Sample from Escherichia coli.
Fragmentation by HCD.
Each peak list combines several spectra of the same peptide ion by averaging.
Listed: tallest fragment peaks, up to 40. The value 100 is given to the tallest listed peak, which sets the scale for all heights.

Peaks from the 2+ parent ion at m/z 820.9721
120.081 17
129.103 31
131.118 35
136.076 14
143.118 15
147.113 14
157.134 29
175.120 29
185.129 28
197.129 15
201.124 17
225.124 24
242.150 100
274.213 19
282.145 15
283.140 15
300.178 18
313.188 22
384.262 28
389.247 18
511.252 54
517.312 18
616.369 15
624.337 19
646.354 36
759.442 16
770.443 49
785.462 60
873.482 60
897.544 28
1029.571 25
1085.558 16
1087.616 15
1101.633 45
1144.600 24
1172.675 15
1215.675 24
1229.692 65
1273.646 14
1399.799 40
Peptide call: IQGIGAGFIPANLDL[Methyl]K
ID confidence: near certain
Modifications: methylation on L15
Formula: C76H125N19O21
Intensity explained: 44%
Backbone bonds with an ion: 8 of 15
Protein: Cysteine synthase A (cysK, P0ABK5)
Residues: 227-242
Organism: Escherichia coli
Annotation: 147.11 y1 +K, 274.21 y2 +L[Methyl], 616.37 y5 +NLD, 897.54 y8 +IPA, 1101.63 y10 +GF, 1172.68 y11 +A, 1229.69 y12 +G, 1399.80 y14 +GI, 242.15 b2 +IQ, 129.10 y1-H2O, 225.12 b2-NH3, 282.15 b3-NH3, 283.14 PAN internal, 511.25 PANLD internal, 120.08 immonium F